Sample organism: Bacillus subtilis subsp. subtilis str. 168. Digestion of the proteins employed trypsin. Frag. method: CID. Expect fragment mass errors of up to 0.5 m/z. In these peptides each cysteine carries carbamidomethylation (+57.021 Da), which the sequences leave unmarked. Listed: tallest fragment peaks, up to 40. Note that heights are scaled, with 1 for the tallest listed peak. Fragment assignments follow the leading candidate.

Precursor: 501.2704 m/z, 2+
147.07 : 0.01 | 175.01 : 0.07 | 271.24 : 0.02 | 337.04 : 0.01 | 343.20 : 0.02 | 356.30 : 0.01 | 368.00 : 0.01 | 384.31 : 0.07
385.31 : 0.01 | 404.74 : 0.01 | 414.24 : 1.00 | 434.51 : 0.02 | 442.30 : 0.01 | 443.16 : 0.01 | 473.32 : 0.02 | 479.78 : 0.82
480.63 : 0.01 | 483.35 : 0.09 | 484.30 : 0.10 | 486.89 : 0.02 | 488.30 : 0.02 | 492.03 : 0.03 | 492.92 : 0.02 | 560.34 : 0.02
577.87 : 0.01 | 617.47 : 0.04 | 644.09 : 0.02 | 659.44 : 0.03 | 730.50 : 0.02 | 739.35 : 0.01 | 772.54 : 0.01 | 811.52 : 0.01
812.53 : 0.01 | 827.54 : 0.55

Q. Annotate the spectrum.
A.
414.24  y7(2+)
827.54  y7
175.01  b1
617.47  y5
730.50  y6

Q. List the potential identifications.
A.
- (carb)-MPIEELVK (confidence 0.85)